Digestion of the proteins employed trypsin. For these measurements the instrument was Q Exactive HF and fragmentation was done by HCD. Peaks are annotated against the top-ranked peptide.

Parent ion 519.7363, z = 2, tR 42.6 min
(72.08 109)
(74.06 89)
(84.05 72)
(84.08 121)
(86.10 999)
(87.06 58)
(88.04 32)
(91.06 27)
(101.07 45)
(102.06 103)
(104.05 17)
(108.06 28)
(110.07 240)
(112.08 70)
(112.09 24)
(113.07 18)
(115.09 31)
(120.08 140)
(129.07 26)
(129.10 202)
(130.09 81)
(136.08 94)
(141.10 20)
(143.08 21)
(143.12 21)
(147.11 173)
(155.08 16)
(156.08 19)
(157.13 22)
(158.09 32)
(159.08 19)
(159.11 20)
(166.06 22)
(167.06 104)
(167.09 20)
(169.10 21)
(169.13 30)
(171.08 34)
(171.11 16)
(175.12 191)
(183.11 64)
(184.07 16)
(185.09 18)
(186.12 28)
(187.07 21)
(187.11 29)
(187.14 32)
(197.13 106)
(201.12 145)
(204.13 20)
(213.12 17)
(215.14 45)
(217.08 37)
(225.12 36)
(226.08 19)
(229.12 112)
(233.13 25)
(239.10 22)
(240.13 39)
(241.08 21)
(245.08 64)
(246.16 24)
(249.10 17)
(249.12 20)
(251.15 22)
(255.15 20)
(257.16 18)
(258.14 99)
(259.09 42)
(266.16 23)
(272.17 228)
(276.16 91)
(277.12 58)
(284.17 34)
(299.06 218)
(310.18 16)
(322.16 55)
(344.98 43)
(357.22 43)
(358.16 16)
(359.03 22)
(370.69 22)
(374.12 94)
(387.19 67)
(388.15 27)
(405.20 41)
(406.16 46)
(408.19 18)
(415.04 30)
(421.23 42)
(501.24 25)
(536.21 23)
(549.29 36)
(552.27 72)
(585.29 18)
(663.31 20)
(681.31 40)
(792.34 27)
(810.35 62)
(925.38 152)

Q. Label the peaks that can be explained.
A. E-H2O immonium at 84.05 | K-NH3 immonium at 84.08 | L/I immonium at 86.10 | D immonium at 88.04 | E immonium at 102.06 | F immonium at 120.08 | y1-H2O at 129.10 | y1-NH3 at 130.09 | y1 at 147.11 | a2 at 201.12 | b2 at 229.12 | y2-H2O at 258.14 | y2 at 276.16 | b3 at 358.16 | int DEE at 374.12 | y3-H2O at 387.19 | int EEF-H2O at 388.15 | y3 at 405.20 | int EEF at 406.16 | y4 at 552.27 | y5 at 681.31 | y6-H2O at 792.34 | y6 at 810.35 | y7 at 925.38

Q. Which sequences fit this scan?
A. IDEEFEEK (confidence 0.99)

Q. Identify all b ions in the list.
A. b2 and b3.

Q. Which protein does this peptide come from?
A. Protein containing ALS2cr12 (ALS2CR12) signature (pals-33, O01622, Caenorhabditis elegans), residues 262 to 269.

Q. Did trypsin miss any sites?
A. No, none.